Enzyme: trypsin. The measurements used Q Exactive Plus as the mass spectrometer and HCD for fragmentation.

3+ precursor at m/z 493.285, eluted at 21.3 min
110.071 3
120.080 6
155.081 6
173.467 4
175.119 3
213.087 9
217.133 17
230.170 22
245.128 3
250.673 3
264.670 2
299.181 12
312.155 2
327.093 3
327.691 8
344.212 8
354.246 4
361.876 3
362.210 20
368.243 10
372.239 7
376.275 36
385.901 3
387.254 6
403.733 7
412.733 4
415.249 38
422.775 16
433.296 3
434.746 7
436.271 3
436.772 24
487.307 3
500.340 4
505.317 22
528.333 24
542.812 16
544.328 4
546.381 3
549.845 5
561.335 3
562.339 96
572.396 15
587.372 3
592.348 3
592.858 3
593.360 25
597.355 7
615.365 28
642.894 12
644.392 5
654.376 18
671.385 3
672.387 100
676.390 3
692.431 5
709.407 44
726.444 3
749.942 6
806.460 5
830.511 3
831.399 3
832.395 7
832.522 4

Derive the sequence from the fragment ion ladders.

The precursor ion at m/z 493.285 carries charge 3+, so its neutral mass is 1476.833 Da.

Start at 19.018 (water plus a proton) and follow the y series from the C-terminus:
y1 376.275: +357.257 = K(+229.16)
y2 505.317: +129.042 = E
y3 562.339: +57.022 = G
y4 709.407: +147.068 = F
y5 806.460: +97.053 = P
Last y -> MH+ (whole peptide): 671.38 = a gap of unknown composition

b series | from N-terminus | start H+ (1.007):
b1 344.212: +343.205 = N with the terminal +229.16
b2 415.249: +71.037 = A
b3 528.333: +113.084 = L/I
b4 615.365: +87.032 = S
b5 672.387: +57.022 = G

(tmt)-NALSGPFGEK(tmt), calculated mass 1476.834 Da, is the peptide that was matched. The masses do not tell L from I, so that choice is not read from the ladders.

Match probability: 99%
Fragment annotation:
120.080	imm F
155.081	GP internal
217.133	PF-CO internal
230.170	cleaved tag
245.128	PF internal
344.212	b1
376.275	y1
387.254	a2
403.733	y5++
415.249	b2
487.307	y2-H2O
500.340	a3
505.317	y2
528.333	b3
544.328	y3-H2O
562.339	y3
587.372	a4
597.355	b4-H2O
615.365	b4
644.392	a5
654.376	b5-H2O
672.387	b5
709.407	y4
806.460	y5